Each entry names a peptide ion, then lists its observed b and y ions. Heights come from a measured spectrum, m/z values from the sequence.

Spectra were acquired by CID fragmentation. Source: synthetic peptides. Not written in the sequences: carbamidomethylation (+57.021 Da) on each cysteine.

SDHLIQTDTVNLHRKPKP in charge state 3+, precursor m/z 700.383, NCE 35
    227.108, 1% b4++
    235.160, 1% y4++
    244.166, 1% y2
    313.211, 1% y5++
    340.125, 14% b3
    341.218, 4% y3
    381.740, 1% y6++
    438.282, 2% y7++
    453.209, 19% b4
    469.313, 2% y4
    495.304, 3% y8++
    506.241, 1% b9++
    544.838, 1% y9++
    555.775, 1% b10++
    566.293, 15% b5
    595.362, 33% y10++
    612.796, 2% b11++
    625.414, 6% y5
    652.875, 7% y11++
    694.352, 8% b6
    703.399, 1% y12++
    737.868, 1% b13++
    762.473, 4% y6
    767.428, 41% y13++
    795.400, 2% b7
    815.918, 6% b14++
    823.970, 100% y14++
    875.557, 2% y7
    880.513, 69% y15++
    910.427, 7% b8
    949.042, 4% y16++
    989.600, 2% y8
    992.540, 3% b17++
    1006.555, 1% y17++
    1011.474, 1% b9
    1088.669, 1% y9
    1110.543, 1% b10
    1224.585, 1% b11
    1337.670, 1% b12
    1405.791, 1% y12
    1630.830, 1% b14

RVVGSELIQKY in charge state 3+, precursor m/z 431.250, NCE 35
    178.126, 1% b3++
    182.081, 30% y1
    219.621, 1% y3++
    250.153, 2% b5++
    256.177, 1% b2
    276.163, 20% y4++
    310.176, 13% y2
    314.674, 7% b6++
    332.705, 31% y5++
    355.245, 2% b3
    371.216, 68% b7++
    397.226, 2% y6++
    412.267, 6% b4
    438.235, 48% y3
    440.742, 2% y7++
    469.253, 1% y8++
    491.788, 13% b9++
    499.299, 5% b5
    518.787, 1% y9++
    551.319, 61% y4
    555.835, 100% b10++
    568.322, 1% y10++
    628.341, 42% b6
    664.403, 10% y5
    741.425, 43% b7
    793.445, 1% y6
    854.509, 4% b8
    880.477, 1% y7
    937.499, 1% y8
    982.568, 5% b9

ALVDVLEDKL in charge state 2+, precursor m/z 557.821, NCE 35
    185.128, 19% b2
    260.197, 8% y2
    284.197, 15% b3
    309.179, 1% y5++
    375.224, 15% y3
    399.224, 26% b4
    465.761, 24% y8++
    492.274, 52% b9++
    498.292, 56% b5
    504.266, 28% y4
    522.303, 4% y9++
    611.376, 46% b6
    617.350, 43% y5
    716.419, 17% y6
    740.419, 22% b7
    831.446, 60% y7
    855.446, 21% b8
    930.514, 67% y8
    983.541, 100% b9
    1043.598, 1% y9

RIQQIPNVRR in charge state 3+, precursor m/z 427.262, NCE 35
    166.114, 1% y2++
    175.119, 34% y1
    199.629, 3% b3++
    263.658, 19% b4++
    270.192, 10% b2
    320.200, 2% b5++
    321.196, 71% y5++
    331.220, 12% y2
    368.727, 6% b6++
    377.738, 8% y6++
    398.251, 39% b3
    430.288, 1% y3
    441.767, 6% y7++
    475.283, 3% b8++
    505.796, 23% y8++
    526.310, 100% b4
    544.331, 14% y4
    553.333, 70% b9++
    562.338, 95% y9++
    639.394, 32% b5
    641.384, 54% y5
    736.446, 1% b6
    754.468, 1% y6
    850.489, 3% b7
    882.527, 1% y7
    949.558, 2% b8
    1010.585, 1% y8